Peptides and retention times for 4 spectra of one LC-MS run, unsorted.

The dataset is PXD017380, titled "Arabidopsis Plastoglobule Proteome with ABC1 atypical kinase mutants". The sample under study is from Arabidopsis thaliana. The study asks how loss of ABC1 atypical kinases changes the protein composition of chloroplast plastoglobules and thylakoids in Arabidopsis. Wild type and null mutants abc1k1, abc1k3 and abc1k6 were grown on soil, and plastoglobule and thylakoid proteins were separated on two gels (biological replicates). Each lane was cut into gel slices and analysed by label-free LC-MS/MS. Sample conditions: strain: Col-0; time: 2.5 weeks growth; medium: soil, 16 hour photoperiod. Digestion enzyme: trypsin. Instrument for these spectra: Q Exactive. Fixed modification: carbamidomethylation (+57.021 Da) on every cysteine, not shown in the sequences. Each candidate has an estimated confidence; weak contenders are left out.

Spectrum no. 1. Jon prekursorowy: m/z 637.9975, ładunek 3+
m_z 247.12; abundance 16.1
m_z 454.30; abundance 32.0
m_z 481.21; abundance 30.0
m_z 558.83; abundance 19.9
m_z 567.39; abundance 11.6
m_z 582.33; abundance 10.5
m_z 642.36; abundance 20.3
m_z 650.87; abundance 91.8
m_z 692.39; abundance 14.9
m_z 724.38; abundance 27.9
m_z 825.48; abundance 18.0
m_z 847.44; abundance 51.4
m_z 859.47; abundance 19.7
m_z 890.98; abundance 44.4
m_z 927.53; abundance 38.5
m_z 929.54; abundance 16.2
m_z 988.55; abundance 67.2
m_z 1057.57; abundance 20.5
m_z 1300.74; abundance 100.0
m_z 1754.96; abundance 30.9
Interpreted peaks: 1300.74: y12+; 650.87: y12++; 988.55: y9+; 847.44: y15++; 890.98: y16++; 454.30: y4+; 481.21: internal SFVM(+15.99); 724.38: y13++; 642.36: y12-NH3++; 558.83: y10++; 825.48: y8+; 692.39: y13-CH4SO++; 567.39: y5+
Possible identities: {"MSFVM(+15.99)PSKYGSNLPLPK": 0.98}
Eluted at 33.6 min

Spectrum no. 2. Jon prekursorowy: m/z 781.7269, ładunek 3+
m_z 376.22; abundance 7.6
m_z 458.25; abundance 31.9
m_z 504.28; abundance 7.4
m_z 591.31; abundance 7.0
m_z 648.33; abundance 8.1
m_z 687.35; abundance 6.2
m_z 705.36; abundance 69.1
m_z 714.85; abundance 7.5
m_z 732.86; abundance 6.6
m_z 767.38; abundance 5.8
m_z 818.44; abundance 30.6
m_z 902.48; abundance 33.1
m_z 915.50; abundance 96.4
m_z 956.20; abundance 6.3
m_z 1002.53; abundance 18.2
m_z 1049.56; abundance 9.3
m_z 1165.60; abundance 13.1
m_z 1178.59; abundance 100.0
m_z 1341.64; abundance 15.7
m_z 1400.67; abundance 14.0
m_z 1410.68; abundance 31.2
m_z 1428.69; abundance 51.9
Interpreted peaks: 1178.59: b10+; 915.50: y11+; 705.36: y9+; 1428.69: b12+; 902.48: b8+; 458.25: y11++; 1410.68: b12-H2O+; 818.44: y10+; 1002.53: y12+; 1341.64: b11+; 1165.60: y13+; 1049.56: b9+; 648.33: y8+; 376.22: y4+; 714.85: b12++; 504.28: y6+; 591.31: y7+; 687.35: y9-H2O+
Possible identities: {"LGISRYPDFEYSPLGGSGAGTAK": 0.99}
Eluted at 35.2 min

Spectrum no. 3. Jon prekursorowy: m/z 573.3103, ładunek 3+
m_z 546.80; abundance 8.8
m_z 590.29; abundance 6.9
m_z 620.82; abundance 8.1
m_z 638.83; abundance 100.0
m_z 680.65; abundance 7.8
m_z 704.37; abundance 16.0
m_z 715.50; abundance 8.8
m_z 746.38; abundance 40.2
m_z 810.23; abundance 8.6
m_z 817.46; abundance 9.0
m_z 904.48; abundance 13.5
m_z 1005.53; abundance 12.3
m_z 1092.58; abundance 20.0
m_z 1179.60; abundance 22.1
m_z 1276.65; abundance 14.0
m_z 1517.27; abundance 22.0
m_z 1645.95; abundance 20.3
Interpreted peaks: 638.83: y12++; 746.38: y15++; 1179.60: y11+; 1092.58: y10+; 704.37: y6+; 1276.65: y12+; 904.48: y8+; 1005.53: y9+; 817.46: y7+; 590.29: y11++
Possible identities: {"LISGAPSSTSIATNKDR": 0.99}
Eluted at 25.1 min

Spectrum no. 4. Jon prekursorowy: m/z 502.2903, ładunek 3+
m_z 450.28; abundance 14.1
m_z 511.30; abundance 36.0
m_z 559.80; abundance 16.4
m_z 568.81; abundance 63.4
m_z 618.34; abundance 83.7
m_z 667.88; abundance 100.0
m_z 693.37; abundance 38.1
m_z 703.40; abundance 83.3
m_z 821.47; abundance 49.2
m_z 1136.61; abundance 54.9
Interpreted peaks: 667.88: y11++; 618.34: y10++; 703.40: y12++; 568.81: y9++; 1136.61: y9+; 821.47: y6+; 693.37: y5+; 511.30: y8++; 559.80: y9-H2O++; 450.28: y3+
Possible identities: {"VAVVDSIKQDFKR": 0.99}
Eluted at 29.7 min